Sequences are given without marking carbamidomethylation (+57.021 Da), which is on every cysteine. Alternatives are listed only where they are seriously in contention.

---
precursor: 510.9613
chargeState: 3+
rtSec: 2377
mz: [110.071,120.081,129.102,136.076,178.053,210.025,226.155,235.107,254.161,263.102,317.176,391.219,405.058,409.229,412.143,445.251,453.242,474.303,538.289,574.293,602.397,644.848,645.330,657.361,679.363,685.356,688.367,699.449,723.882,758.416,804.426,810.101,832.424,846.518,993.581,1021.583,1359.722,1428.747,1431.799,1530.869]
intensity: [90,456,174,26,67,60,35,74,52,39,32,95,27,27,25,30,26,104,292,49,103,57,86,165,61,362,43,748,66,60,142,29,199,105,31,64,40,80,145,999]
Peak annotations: {"474.30": "y4", "602.40": "y5 +K", "699.45": "y6 +P", "846.52": "y7 +F", "993.58": "y8 +F", "254.16": "b2 +RP", "391.22": "b3 +H", "538.29": "b4 +F", "685.36": "b5 +F", "832.42": "b6 +F", "657.36": "a5", "804.43": "a6", "1530.87": "prec", "226.16": "int. PK", "110.07": "immonium H", "120.08": "immonium F"}
Peptide candidates:
1. RPHFFFPKSRIV [very high, 99%]
PTMs: none
Formula: C75H111N21O14
Calculated mass: 1529.8619 Da
Precursor mass error: +0.1 ppm
Intensity explained: 74%
Taxon: Homo sapiens
Residues whose order the peaks leave open: R1-P2, S9-V12

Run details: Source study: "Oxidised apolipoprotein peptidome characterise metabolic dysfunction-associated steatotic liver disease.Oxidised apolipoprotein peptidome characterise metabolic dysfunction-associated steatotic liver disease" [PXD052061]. The analysed material came from Homo sapiens. Sample details: material: serum. Take into account that no protease digestion was applied to these peptides. What were the spectra measured on? Q Exactive.